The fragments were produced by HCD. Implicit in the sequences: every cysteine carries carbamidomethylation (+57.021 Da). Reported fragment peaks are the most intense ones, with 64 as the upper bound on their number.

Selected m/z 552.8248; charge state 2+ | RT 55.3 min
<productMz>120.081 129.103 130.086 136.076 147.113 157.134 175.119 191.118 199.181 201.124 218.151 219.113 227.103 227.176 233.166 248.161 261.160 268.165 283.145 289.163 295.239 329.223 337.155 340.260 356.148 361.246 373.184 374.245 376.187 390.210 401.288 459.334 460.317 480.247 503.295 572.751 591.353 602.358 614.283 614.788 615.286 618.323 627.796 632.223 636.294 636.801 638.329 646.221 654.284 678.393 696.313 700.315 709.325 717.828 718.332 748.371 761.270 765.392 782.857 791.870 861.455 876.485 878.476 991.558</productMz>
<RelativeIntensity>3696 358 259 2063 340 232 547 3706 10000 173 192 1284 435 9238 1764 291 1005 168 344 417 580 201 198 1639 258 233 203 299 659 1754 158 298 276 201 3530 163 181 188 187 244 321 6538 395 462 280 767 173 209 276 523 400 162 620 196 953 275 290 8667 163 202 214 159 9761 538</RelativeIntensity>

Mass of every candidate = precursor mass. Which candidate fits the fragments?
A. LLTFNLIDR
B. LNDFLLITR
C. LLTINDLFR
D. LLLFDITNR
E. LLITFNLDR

Best fit: D

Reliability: firm, 99%
Fragment ions: 199.18 a2, 878.48 y7, 227.18 b2, 765.39 y6, 618.32 y5, 120.08 imm. F, 503.30 y4, 233.17 int. LF-CO, 390.21 y3, 340.26 b3, 261.16 int. LF, 376.19 int. LFD, 175.12 y1, 991.56 y8, 289.16 y2, 374.25 int. LLF, 748.37 y6-NH3, 861.46 y7-NH3, 373.18 y3-NH3, 602.36 b5